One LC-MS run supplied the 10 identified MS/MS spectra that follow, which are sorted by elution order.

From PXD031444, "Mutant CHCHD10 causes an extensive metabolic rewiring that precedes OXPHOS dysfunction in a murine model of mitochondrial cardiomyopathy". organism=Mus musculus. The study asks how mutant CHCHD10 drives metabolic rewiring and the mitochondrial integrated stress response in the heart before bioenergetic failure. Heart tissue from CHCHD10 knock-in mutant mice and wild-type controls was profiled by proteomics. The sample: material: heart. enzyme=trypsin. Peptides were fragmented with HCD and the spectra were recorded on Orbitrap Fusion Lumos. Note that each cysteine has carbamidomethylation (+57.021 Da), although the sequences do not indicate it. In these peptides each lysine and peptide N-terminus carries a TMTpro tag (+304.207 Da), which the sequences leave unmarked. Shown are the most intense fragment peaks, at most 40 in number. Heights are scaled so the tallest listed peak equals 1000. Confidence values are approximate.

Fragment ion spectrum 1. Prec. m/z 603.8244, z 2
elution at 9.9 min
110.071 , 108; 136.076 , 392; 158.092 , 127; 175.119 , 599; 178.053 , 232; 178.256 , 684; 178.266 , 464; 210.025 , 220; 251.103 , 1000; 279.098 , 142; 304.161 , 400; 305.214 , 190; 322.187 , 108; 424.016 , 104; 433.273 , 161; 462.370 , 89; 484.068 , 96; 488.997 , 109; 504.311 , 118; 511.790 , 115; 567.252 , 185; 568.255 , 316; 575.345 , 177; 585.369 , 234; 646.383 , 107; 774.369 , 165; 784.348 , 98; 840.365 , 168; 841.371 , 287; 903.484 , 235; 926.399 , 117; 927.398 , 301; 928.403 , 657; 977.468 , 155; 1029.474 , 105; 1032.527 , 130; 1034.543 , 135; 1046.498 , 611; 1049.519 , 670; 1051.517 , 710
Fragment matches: 175.119 is y1; 304.161 is y2; 774.369 is y7; 433.273 is b1; 504.311 is b2; 575.345 is b3; 646.383 is b4; 903.484 is b6; 1032.527 is b7; 158.092 is y1-NH3; 305.214 is whole tag
Rank 1: QAAAQEER
Conf.: 99%
Also possible: none found
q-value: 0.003 | Source protein: Neurosecretory protein VGF (Vgf, Q0VGU4) | Organism: Mus musculus | Residues the ladder does not order: Q5-E6

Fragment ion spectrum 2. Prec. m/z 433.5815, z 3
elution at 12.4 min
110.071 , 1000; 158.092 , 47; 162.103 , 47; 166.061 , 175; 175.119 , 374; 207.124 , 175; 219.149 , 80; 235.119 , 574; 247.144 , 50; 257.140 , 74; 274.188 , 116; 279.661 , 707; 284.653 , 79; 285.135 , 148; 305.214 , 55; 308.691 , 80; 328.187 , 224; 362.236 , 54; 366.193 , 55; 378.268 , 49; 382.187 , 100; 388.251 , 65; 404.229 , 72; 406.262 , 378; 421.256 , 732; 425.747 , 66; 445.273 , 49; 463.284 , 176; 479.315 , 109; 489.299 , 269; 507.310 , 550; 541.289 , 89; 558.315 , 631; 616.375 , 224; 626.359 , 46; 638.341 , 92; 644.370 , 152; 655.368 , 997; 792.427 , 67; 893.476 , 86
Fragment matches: 175.119 is y1; 274.188 is y2; 421.256 is y3; 558.315 is y4; 279.661 is y4++; 655.368 is y5; 328.187 is y5++; 792.427 is y6; 893.476 is y7; 406.262 is b1; 507.310 is b2; 644.370 is b3; 158.092 is y1-NH3; 404.229 is y3-NH3; 541.289 is y4-NH3; 638.341 is y5-NH3; 489.299 is b2-H2O; 626.359 is b3-H2O; 378.268 is a1; 479.315 is a2; 616.375 is a3; 207.124 is internal HP-CO; 219.149 is internal FV-CO; 235.119 is internal HP; 247.144 is internal FV; 257.140 is internal HF-CO; 285.135 is internal HF; 382.187 is internal PHF; 110.071 is Imm-H; 305.214 is whole tag
Rank 1: TTHPHFVR
Conf.: 99%
Also possible: none found
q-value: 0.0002 | Residues the ladder does not order: none

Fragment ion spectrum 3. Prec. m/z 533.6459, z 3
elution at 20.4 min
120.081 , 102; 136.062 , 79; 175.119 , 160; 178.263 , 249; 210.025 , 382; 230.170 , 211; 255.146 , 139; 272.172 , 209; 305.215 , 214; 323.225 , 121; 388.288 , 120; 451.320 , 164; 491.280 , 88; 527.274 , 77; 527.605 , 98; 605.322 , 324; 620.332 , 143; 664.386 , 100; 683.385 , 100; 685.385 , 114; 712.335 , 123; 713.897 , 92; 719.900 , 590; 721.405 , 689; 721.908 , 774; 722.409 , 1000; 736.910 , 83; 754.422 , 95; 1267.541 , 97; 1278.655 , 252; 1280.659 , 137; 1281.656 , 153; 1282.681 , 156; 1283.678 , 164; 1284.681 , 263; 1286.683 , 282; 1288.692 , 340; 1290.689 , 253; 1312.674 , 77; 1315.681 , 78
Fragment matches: 175.119 is y1; 272.172 is y2; 620.332 is b3; 664.386 is b6++; 255.146 is y2-NH3; 120.081 is Imm-F; 305.215 is whole tag
Rank 1: SNNFQKPR
Conf.: 90%
Also possible: none found
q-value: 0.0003 | Residues the ladder does not order: S1-N3, F4-K6

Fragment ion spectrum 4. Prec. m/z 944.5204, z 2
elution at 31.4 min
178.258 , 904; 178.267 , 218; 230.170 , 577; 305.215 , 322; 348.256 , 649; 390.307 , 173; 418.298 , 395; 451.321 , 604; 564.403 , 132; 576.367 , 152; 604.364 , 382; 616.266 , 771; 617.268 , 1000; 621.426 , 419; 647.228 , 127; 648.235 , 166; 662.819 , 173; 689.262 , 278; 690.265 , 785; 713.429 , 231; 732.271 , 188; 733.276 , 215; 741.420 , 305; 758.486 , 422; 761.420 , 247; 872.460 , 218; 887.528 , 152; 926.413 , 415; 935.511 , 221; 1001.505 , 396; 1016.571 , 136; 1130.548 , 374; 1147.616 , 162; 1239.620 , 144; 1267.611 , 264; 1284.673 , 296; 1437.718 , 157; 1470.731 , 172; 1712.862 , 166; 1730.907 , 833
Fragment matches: 451.321 is y1; 564.403 is y2; 621.426 is y3; 758.486 is y4; 887.528 is y5; 1016.571 is y6; 1147.616 is y7; 1284.673 is y8; 1470.731 is y10; 418.298 is b1; 604.364 is b3; 741.420 is b4; 872.460 is b5; 1001.505 is b6; 1130.548 is b7; 1267.611 is b8; 662.819 is b9++; 1437.718 is b10; 390.307 is a1; 576.367 is a3; 713.429 is a4; 1239.620 is a8; 935.511 is p-H2O++; 305.215 is whole tag
Rank 1: IGEHMEEHGIK
Conf.: 99%
Also possible: none found
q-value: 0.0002 | Source protein: Thioredoxin reductase 1, cytoplasmic (Txnrd1, Q9JMH6) | Organism: Mus musculus | Residues the ladder does not order: G2-E3

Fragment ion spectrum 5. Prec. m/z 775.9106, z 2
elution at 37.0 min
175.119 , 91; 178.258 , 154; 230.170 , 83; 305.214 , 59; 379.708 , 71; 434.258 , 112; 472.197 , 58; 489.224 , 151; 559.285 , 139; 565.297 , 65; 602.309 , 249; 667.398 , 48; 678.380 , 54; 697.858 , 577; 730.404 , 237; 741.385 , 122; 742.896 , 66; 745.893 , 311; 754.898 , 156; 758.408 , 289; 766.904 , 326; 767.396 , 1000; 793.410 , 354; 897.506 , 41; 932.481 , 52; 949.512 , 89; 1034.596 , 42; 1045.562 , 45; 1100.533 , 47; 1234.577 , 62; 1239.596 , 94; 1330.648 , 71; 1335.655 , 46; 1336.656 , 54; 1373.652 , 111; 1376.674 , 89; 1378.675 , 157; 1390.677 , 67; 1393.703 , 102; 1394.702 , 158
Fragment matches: 175.119 is y1; 489.224 is y4; 602.309 is y5; 758.408 is y6; 379.708 is y6++; 559.285 is y9++; 434.258 is b1; 565.297 is b2; 678.380 is b3; 793.410 is b4; 949.512 is b5; 472.197 is y4-NH3; 741.385 is y6-NH3; 1100.533 is y9-NH3; 932.481 is b5-NH3; 1045.562 is b6-NH3; 766.904 is p-H2O++; 767.396 is p-NH3++; 305.214 is whole tag
Rank 1: EMIDRIPCGR
Conf.: 99%
Also possible: none found
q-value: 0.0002 | Source protein: 2,4-dienoyl-CoA reductase [(3E)-enoyl-CoA-producing], mitochondrial (Decr1, Q9CQ62) | Organism: Mus musculus | Residues the ladder does not order: P7-G9

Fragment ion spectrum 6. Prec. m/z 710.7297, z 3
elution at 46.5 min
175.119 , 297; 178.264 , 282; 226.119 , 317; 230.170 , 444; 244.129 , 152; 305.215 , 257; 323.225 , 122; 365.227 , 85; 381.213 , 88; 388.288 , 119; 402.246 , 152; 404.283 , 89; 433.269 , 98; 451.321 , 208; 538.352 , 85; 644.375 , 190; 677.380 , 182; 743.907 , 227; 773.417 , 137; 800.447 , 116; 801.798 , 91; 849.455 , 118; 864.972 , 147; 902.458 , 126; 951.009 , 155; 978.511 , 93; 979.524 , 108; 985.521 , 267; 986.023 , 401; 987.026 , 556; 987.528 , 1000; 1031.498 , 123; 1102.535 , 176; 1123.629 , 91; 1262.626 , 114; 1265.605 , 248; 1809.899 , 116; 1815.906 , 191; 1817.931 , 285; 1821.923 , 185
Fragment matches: 175.119 is y1; 402.246 is y3; 644.375 is y5; 773.417 is y6; 902.458 is y7; 1031.498 is y8; 1102.535 is y9; 1265.605 is y10; 849.455 is y11++; 433.269 is b1; 743.907 is b7++; 800.447 is b8++; 864.972 is b9++; 305.215 is whole tag
Rank 1: QKYAEEELEQVR
Conf.: 99%
Also possible: none found
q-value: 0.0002 | Source protein: Stromal interaction molecule 1 (Stim1, P70302) | Organism: Mus musculus | Residues the ladder does not order: Q10-V11

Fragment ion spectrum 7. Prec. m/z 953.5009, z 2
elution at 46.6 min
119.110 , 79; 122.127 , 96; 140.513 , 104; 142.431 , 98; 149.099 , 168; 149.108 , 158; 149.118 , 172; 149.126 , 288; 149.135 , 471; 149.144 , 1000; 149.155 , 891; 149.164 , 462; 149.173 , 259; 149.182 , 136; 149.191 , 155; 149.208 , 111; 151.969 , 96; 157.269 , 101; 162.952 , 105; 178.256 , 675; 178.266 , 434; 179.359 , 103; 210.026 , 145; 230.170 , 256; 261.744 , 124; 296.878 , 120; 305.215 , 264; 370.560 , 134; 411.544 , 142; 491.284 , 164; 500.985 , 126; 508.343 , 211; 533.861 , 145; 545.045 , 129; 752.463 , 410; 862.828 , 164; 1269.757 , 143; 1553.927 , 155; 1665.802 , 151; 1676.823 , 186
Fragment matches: 508.343 is y2; 752.463 is y4; 491.284 is b2; 305.215 is whole tag
Rank 1: EGVSSTCEPFGK
Conf.: 90%
Also possible: none found
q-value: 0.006 | Source protein: Synaptosomal-associated protein 47 (Snap47, Q8R570) | Organism: Mus musculus | Residues the ladder does not order: E1-G2, V3-E8, P9-F10, G11-K12

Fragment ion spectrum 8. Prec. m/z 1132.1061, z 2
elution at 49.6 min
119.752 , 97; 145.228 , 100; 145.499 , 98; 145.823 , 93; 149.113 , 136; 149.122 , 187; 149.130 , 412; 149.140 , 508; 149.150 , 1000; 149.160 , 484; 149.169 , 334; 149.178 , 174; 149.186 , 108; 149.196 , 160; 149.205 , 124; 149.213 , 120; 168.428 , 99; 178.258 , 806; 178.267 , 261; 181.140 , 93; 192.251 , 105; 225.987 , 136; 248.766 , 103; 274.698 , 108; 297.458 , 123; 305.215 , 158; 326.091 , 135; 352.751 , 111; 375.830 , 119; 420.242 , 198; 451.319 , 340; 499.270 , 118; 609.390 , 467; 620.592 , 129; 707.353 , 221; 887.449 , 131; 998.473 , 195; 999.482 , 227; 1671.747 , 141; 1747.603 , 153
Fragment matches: 451.319 is y1; 609.390 is y3; 420.242 is b1; 707.353 is b4; 998.473 is b6; 305.215 is whole tag; 999.482 is b6 13C
Rank 1: DTGEYQLTVSNAAGTK
Conf.: 90%
Also possible: none found
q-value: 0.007 | Source protein: Titin (Ttn, A2ASS6) | Organism: Mus musculus | Residues the ladder does not order: T2-E4, Y5-Q6, L7-A13, G14-T15

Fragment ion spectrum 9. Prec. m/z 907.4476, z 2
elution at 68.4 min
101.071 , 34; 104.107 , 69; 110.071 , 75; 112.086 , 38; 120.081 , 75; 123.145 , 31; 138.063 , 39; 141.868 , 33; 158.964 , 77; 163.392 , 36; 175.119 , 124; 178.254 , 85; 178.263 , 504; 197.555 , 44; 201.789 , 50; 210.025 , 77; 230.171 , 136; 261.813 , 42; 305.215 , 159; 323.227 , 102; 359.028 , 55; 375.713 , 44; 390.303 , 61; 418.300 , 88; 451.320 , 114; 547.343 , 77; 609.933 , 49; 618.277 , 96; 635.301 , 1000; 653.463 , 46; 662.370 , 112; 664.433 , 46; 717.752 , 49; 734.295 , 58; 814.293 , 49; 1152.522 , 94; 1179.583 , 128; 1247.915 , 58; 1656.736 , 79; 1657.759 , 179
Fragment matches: 175.119 is y1; 635.301 is y5; 1152.522 is y10; 418.300 is b1; 547.343 is b2; 662.370 is b3; 1179.583 is b8; 618.277 is y5-NH3; 390.303 is a1; 112.086 is Imm-R-NH3; 120.081 is Imm-F; 305.215 is whole tag
Rank 1: LEDTFGPDPTMMR
Conf.: 90%
Also possible: none found
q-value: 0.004 | Source protein: CCN family member 2 (Ccn2, P29268) | Organism: Mus musculus | Residues the ladder does not order: T4-D8, P9-M12

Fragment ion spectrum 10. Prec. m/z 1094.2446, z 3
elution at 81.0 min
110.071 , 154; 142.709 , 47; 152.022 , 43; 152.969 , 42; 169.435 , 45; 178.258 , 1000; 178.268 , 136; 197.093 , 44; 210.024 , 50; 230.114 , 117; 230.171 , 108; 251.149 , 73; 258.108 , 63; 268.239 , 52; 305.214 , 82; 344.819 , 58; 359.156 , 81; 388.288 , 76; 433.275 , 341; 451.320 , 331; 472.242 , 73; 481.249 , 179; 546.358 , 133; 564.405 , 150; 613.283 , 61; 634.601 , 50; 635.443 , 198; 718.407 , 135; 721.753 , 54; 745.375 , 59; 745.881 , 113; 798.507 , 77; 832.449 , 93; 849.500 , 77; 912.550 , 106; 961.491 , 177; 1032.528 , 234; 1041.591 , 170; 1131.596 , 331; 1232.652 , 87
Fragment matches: 451.320 is y1; 564.405 is y2; 635.443 is y3; 798.507 is y4; 912.550 is y5; 1041.591 is y6; 433.275 is b1; 546.358 is b2; 718.407 is b4; 832.449 is b5; 961.491 is b6; 1032.528 is b7; 1131.596 is b8; 1232.652 is b9; 230.114 is internal TQ; 251.149 is internal HL; 258.108 is internal QE; 359.156 is internal TQE; 472.242 is internal TQEI; 110.071 is Imm-H; 305.214 is whole tag
Rank 1: QLGDNEAVTQEIVGCAHLENYALK
Conf.: 99%
Also possible: none found
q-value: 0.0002 | Source protein: Vacuolar protein sorting-associated protein VTA1 homolog (Vta1, Q9CR26) | Organism: Mus musculus | Residues the ladder does not order: G3-D4, Q10-L18